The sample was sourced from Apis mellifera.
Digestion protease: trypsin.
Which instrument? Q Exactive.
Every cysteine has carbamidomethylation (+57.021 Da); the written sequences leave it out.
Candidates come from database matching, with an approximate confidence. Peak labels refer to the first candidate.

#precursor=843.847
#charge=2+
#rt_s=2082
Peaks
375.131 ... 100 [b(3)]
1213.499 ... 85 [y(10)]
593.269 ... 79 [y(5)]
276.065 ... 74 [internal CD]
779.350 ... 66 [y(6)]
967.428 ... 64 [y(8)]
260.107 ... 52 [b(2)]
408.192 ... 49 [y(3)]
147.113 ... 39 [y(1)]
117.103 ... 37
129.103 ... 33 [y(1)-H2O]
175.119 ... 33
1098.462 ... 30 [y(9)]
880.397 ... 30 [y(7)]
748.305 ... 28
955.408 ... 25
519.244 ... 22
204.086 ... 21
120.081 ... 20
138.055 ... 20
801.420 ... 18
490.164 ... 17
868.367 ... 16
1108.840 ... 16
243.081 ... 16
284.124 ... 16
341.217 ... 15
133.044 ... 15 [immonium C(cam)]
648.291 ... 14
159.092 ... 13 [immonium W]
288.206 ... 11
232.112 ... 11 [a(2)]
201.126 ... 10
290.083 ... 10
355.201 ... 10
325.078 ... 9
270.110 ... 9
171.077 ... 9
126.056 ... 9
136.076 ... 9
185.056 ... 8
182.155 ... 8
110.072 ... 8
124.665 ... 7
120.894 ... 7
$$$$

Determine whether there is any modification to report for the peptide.
Negative.

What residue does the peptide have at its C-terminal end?
K = lysine.

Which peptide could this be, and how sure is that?
VCDVDMSTWGQCTK
Conf.: almost certain

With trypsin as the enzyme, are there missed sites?
Missed cleavages: none.

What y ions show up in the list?
y1, y3, y5, y6, y7, y8, y9 and y10.